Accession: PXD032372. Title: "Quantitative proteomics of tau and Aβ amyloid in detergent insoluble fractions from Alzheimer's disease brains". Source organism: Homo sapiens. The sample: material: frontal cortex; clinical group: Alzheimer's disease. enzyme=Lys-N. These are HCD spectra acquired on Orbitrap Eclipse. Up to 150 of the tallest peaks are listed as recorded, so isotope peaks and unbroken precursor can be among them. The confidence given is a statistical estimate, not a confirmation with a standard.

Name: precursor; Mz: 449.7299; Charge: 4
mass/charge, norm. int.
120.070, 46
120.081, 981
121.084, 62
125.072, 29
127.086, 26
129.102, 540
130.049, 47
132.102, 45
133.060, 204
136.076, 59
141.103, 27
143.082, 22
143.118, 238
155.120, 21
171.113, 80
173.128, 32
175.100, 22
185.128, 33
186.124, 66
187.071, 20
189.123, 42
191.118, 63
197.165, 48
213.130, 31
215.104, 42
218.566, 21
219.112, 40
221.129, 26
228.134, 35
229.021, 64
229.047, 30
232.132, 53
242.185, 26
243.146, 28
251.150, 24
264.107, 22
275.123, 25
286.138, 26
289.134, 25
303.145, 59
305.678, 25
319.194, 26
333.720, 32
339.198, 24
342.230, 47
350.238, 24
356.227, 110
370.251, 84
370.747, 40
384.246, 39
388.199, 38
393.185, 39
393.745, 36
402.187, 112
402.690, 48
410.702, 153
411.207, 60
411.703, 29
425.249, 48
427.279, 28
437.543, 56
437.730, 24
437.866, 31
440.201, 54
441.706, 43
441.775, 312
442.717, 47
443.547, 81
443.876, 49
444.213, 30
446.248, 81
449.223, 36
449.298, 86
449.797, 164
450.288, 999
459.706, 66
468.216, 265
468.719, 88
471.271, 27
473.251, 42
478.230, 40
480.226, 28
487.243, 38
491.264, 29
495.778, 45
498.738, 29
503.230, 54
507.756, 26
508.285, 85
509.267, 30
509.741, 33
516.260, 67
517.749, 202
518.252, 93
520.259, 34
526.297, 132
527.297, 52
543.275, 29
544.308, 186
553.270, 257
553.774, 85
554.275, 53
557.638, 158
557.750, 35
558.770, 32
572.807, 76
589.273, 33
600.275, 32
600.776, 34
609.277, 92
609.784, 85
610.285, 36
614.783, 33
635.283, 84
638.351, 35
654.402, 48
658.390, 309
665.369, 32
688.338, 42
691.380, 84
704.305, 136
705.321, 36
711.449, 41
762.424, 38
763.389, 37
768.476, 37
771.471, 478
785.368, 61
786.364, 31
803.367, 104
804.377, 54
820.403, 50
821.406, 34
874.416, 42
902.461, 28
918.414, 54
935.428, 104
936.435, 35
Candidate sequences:
  KNLSTFAVDGKDC[+57.0215]KVN: very strong, 99%
PTMs: carbamidomethylation on C13; Monoisotopic mass: 1794.8934 Da; Precursor error: -1.6 ppm; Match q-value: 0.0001; From protein: Glutamine amidotransferase-like class 1 domain-containing protein 3, mitochondrial (GATD3, P0DPI2); Protein positions: 141-156; Measured neutral mass: 1794.890 Da; Order not fixed by the main ion series: K1-N2, S4-T5, C13-K14
Peak assignments: immonium F = 120.081, immonium F isotope = 121.084, y1 = 133.060, AV-CO internal = 143.118, AV internal = 171.113, GK internal = 186.124, FA-CO internal = 191.118, b4-H2O++ = 213.130, y2-NH3 = 215.104, FA internal = 219.112, NL internal = 228.134, y2 = 232.132, b2 = 243.146, AVD internal = 286.138, C[+57.0215]K internal = 289.134, b3-NH3 = 339.198, b3 = 356.227, C[+57.0215]KV internal = 388.199, y7-NH3++ = 402.187, y7-NH3++ isotope = 402.690, y7++ = 410.702, y7++ isotope = 411.207, b4-H2O = 425.249, y8-NH3++ = 459.706, y8++ = 468.216, y8++ isotope = 468.719, y4-NH3 = 503.230, y9++ = 517.749, y9++ isotope = 518.252, y4 = 520.259, b5-H2O = 526.297, b5-H2O isotope = 527.297, b5 = 544.308, y10++ = 553.270, y10++ isotope = 553.774, y10++ 2nd isotope = 554.275, b11-NH3++ = 572.807, y5 = 635.283, b6 = 691.380, b7 = 762.424, y6 = 763.389, y7-NH3 = 803.367, y7-NH3 isotope = 804.377, y7 = 820.403, y7 isotope = 821.406, y8-NH3 = 918.414, y8 = 935.428, y8 isotope = 936.435